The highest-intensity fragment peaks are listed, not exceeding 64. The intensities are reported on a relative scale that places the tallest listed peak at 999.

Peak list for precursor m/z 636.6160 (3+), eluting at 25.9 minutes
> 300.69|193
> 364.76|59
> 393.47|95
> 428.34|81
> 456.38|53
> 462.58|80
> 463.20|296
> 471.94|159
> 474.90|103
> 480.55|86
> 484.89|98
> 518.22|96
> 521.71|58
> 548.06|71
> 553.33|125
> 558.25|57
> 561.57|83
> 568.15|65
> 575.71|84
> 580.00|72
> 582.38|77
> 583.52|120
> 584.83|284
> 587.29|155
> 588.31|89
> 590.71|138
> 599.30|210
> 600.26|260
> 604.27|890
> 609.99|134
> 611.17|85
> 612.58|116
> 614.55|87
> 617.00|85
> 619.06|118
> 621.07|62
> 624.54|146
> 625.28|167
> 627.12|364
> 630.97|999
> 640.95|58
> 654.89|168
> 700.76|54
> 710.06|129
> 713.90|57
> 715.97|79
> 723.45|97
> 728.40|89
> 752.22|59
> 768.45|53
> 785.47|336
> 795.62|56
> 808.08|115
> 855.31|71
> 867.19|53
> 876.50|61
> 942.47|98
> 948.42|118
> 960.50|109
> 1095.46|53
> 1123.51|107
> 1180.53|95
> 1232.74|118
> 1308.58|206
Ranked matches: {"HRSSSGSSSSYGQHGSGSR": "secure, 99%"}
PTMs: none | Molecular formula: C73H114N30O31 | Mass error: -0.2 ppm | Explained intensity: 44% | Backbone bonds with an ion: 8 of 18 | Species: Homo sapiens | Precursor neutral mass: 1906.826 Da | Residues the ladder does not order: H1-R2, S3-S9, G15-S16, G17-R19
Peaks accounted for: 463.20 = y5+, 600.26 = y6+ +H, 300.69 = y6++, 728.40 = y7+ +Q, 364.76 = y7++, 785.47 = y8+ +G, 948.42 = y9+ +Y, 474.90 = y9++, 518.22 = y10++ +S, 808.08 = y17++, 960.50 = b10+, 1123.51 = b11+ +Y, 1180.53 = b12+ +G, 590.71 = b12++, 1308.58 = b13+ +Q, 654.89 = b13++, 723.45 = b14++ +H, 795.62 = b16++ +GS, 855.31 = b9-H2O+, 428.34 = b9-H2O++, 471.94 = b10-H2O++, 630.97 = parent-H2O+++

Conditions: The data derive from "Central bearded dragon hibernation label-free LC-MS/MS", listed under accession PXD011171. Origin (species): Pogona vitticeps. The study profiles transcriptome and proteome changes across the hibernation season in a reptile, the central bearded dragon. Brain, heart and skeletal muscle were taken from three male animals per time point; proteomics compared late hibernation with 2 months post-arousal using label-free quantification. The protein sample was treated with trypsin for digestion. MS instrument: Orbitrap Fusion Lumos. Low-resolution MS/MS; allow 0.5 m/z on fragment masses.